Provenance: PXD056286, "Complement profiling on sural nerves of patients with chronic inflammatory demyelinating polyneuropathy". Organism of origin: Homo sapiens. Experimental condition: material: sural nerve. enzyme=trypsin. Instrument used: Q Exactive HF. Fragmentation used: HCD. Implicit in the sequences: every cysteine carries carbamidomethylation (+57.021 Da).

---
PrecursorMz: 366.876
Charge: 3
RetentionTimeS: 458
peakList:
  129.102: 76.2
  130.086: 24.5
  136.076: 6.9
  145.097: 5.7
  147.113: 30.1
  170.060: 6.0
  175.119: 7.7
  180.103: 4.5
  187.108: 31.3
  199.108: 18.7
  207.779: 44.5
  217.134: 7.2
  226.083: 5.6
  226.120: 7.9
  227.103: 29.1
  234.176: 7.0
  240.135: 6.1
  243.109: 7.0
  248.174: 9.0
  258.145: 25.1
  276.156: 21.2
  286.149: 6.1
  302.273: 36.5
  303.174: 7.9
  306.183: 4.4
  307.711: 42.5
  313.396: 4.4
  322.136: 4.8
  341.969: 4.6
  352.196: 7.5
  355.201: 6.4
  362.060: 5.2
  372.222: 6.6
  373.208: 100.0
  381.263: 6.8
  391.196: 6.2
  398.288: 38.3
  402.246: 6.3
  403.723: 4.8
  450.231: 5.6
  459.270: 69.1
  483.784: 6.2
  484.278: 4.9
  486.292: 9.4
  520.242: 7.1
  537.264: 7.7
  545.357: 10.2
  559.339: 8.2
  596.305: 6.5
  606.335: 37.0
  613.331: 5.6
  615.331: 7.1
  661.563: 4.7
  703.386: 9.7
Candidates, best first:
1. NQLKELPEK, secure
PTMs: none
Formula: C48H83N13O16
Bonds covered: 7 of 8
Protein match: Decorin (DCN, P07585)
Location: 139-147
Taxon: Homo sapiens
Observed mass: 1097.606 Da
Residues whose order the peaks leave open: N1-Q2
Fragment ions: 129.102: y1-H2O, 130.086: y1-NH3, 147.113: y1, 187.108: y3²⁺, 226.083: b2-NH3, 243.109: b2, 258.145: y2-H2O, 276.156: y2, 355.201: y3-H2O, 372.222: y6²⁺, 373.208: y3, 403.723: b7-NH3²⁺, 483.784: y8-H2O²⁺, 486.292: y4, 596.305: b5-NH3, 613.331: b5, 615.331: y5
Apparently also in the isolation window: RLKPFGVQR (3+, m/z 367.56): 175.119: y1, 398.288: b3, 402.246: y3, 459.270: y4, 606.335: y5, 703.386: y6